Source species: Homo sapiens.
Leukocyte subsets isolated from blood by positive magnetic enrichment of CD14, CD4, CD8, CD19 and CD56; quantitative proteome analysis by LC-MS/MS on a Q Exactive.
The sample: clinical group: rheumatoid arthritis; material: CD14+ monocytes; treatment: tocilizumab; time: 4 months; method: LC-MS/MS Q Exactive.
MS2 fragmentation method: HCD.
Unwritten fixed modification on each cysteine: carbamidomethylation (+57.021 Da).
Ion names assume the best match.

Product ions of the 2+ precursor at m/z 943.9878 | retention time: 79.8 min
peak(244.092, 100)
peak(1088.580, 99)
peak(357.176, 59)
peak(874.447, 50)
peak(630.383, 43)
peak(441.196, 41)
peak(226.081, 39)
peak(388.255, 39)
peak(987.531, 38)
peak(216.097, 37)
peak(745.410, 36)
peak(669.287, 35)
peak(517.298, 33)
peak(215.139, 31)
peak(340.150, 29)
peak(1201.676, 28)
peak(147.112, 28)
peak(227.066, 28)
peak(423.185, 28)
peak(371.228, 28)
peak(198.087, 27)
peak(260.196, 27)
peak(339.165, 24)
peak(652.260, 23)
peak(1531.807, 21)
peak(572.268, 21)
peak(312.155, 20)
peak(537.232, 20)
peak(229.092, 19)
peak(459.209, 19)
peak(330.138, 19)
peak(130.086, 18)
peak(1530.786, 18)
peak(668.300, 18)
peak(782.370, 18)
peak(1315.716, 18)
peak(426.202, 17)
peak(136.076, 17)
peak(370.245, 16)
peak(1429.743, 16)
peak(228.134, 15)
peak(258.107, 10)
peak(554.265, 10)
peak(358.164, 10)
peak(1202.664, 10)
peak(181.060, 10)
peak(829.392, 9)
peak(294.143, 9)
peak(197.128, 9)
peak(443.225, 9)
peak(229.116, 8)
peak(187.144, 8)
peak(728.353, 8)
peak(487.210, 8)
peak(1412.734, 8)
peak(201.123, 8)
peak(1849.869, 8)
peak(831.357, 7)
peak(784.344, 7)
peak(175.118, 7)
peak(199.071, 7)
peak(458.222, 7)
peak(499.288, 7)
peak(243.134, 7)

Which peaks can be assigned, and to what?
- y1-17, 130.086
- y1, 147.112
- int. LT-28, 187.144
- int. LT-18, 197.128
- int. DL-28, 201.123
- int. LT, 215.139
- a2, 216.097
- b2-18, 226.081
- b2-17, 227.066
- int. NI, 228.134
- int. NN, 229.092
- int. DL, 229.116
- int. LE, 243.134
- b2, 244.092
- int. EQ, 258.107
- y2, 260.196
- int. TNN, 330.138
- b3-18, 339.165
- b3-17, 340.150
- b3, 357.176
- y3-18, 370.245
- y3-17, 371.228
- y3, 388.255
- b4-17, 441.196
- int. LTNN, 443.225
- b4, 458.222
- int. TLED, 459.209
- y4-18, 499.288
- y4, 517.298
- b5, 572.268
- y5, 630.383
- b6-18, 668.300
- b6-17, 669.287
- y6, 745.410
- b7-17, 782.370
- y7, 874.447
- y8, 987.531
- y9, 1088.580
- y10, 1201.676
- y11, 1315.716
- y12-17, 1412.734
- y12, 1429.743
- y13, 1530.786

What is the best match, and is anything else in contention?
QDLTNNITLEDLEQLK, 99%

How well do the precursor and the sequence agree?
With a calculated m/z of 943.9889, the error comes to -1.2 ppm.

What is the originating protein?
Astrocytic phosphoprotein PEA-15 (PEA15, Q15121), residues 9 to 24.

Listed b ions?
b2, b3, b4 and b5.

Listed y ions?
y1, y2, y3, y4, y5, y6, y7, y8, y9, y10, y11, y12 and y13.